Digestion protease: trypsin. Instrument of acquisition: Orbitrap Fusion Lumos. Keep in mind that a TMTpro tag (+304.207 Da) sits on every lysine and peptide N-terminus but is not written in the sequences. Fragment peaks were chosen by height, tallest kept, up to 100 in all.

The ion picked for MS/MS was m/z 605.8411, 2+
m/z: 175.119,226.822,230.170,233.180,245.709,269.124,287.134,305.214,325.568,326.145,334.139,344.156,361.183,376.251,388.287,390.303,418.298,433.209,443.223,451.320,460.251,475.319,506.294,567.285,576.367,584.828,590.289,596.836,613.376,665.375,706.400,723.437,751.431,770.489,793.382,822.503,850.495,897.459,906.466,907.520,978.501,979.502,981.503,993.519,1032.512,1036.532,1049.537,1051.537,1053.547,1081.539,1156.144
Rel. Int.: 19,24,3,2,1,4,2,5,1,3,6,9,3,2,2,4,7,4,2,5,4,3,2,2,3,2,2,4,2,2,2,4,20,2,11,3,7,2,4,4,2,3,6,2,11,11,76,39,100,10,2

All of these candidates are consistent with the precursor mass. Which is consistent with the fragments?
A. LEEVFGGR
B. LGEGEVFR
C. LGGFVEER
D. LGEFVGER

Option D, LGEFVGER. b and y ion matches: 3 for A, 4 for B, 6 for C and 9 for D.

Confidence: secure
Peak identities: 175.119 = y_1 | 361.183 = y_3 | 460.251 = y_4 | 793.382 = y_7 | 418.298 = b_1 | 475.319 = b_2 | 751.431 = b_4 | 850.495 = b_5 | 907.520 = b_6 | 287.134 = y_2-17 | 344.156 = y_3-17 | 443.223 = y_4-17 | 590.289 = y_5-17 | 390.303 = a_1 | 576.367 = a_3 | 723.437 = a_4 | 822.503 = a_5 | 596.836 = precursor-18^2 | 334.139 = internal GEF | 433.209 = internal GEFV | 305.214 = intact tag